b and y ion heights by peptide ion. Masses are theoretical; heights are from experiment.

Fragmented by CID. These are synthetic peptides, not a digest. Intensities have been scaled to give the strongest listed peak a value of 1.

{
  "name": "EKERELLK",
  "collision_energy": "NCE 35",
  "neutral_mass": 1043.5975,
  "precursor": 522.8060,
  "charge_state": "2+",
  "mz": [260.197,373.281,387.187,449.753,458.285,502.324,658.425,672.331,785.415,787.467,898.499],
  "height": [0.29,0.14,0.07,0.43,0.93,0.29,0.14,0.14,0.36,0.14,1.00],
  "assignment": ["y(2)","y(3)","b(3)","b(7)++","y(7)++","y(4)","y(5)","b(5)","b(6)","y(6)","b(7)"]
}

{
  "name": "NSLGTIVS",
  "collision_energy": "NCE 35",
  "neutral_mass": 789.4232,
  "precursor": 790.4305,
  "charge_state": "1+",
  "mz": [315.166,372.188,419.250,473.235,476.271,586.320,589.356,676.388,685.388],
  "height": [0.03,0.02,0.06,0.11,0.05,0.94,0.23,0.02,1.00],
  "assignment": ["b(3)","b(4)","y(4)","b(5)","y(5)","b(6)","y(6)","y(7)","b(7)"]
}

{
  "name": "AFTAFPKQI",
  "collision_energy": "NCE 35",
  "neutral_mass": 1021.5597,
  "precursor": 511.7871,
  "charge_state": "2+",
  "mz": [219.113,260.160,320.160,352.211,382.211,388.255,391.198,402.734,446.240,476.269,485.308,538.266,632.377,635.319,703.414,763.414,804.461,891.472],
  "height": [0.19,0.05,0.23,0.02,0.05,0.07,0.19,0.21,0.56,0.07,1.00,0.37,0.67,0.05,0.28,0.14,0.51,0.72],
  "assignment": ["b(2)","y(2)","b(3)","y(6)++","b(7)++","y(3)","b(4)","y(7)++","b(8)++","y(8)++","y(4)","b(5)","y(5)","b(6)","y(6)","b(7)","y(7)","b(8)"]
}

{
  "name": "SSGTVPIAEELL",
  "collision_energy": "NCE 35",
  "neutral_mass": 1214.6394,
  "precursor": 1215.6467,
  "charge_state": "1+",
  "mz": [574.308,642.346,713.383,784.445,842.425,883.513,971.468,1041.583,1084.552],
  "height": [0.01,0.05,0.03,1.00,0.04,0.05,0.13,0.05,0.30],
  "assignment": ["y(5)","b(7)","b(8)","y(7)","b(9)","y(8)","b(10)","y(10)","b(11)"]
}

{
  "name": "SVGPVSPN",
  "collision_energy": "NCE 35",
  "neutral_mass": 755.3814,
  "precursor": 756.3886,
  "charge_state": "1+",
  "mz": [230.114,317.146,341.182,440.250,513.267,527.282,570.288,624.335],
  "height": [0.07,0.19,0.06,0.09,0.38,0.61,1.00,0.07],
  "assignment": ["y(2)","y(3)","b(4)","b(5)","y(5)","b(6)","y(6)","b(7)"]
}

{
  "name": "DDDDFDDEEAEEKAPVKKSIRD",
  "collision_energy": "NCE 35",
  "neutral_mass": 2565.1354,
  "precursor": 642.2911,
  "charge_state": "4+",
  "mz": [231.061,346.088,461.115,490.947,533.962,571.356,576.976,608.183,615.318,618.357,653.660,702.683,735.917,741.026,779.368,800.439,817.710,864.960],
  "height": [0.02,0.03,0.04,0.02,0.01,0.02,0.03,0.03,0.14,0.01,0.41,0.50,0.02,0.45,1.00,0.01,0.02,0.01],
  "assignment": ["b(2)","b(3)","b(4)","y(13)+++","y(14)+++","y(10)++","y(15)+++","b(5)","y(16)+++","y(5)","y(17)+++","y(18)+++","y(13)++","y(19)+++","y(20)+++","y(14)++","y(21)+++","y(15)++"]
}

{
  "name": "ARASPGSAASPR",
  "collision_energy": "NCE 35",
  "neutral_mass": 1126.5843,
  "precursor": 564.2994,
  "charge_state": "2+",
  "mz": [175.119,228.146,270.648,272.172,299.183,323.169,349.683,359.204,371.696,385.201,386.215,415.212,428.717,430.241,483.267,501.278,528.781,540.289,588.310,627.321,645.331,698.358,742.384,769.395,829.416,856.427,900.453,953.480],
  "height": [0.07,0.12,0.03,0.11,0.06,0.02,0.04,0.09,0.10,0.03,0.10,0.02,0.03,0.08,0.02,0.11,0.10,0.13,0.05,0.08,0.10,0.16,1.00,0.25,0.42,0.71,0.83,0.09],
  "assignment": ["y(1)","b(2)","b(6)++","y(2)","b(3)","y(7)++","b(8)++","y(3)","y(8)++","b(9)++","b(4)","y(9)++","b(10)++","y(4)","b(5)","y(5)","y(11)++","b(6)","y(6)","b(7)","y(7)","b(8)","y(8)","b(9)","y(9)","b(10)","y(10)","b(11)"]
}